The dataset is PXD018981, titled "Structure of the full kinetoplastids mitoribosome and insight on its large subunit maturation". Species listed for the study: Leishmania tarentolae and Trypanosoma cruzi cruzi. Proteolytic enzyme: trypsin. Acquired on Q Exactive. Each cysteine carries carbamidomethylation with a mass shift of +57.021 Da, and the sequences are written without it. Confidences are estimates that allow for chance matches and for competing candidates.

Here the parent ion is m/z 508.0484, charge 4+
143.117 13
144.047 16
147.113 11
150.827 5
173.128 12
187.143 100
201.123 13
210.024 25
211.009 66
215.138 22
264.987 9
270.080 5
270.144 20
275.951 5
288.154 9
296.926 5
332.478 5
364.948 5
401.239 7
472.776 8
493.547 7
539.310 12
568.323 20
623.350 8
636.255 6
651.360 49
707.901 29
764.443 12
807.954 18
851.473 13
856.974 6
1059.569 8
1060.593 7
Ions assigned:
187.143  a_2
651.360  y_13++
707.901  y_14++
215.138  b_2
270.144  int LSS-H2O
807.954  y_16++
851.473  y_17++
201.123  y_2-NH3
764.443  y_15++
147.113  y_1
288.154  int LSS
472.776  y_9++
1059.569  y_10
401.239  y_4-NH3
856.974  b_17++
Candidate sequences:
1. TLLSSLIGGKDAAVRETVAK	99%
Molecular formula: C88H157N25O29
Share of listed intensity explained: 58%
Cleavages seen: 10 of 19
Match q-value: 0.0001
Stretches of unproven order: T1-L2, G8-K10, A12-T17, V18-A19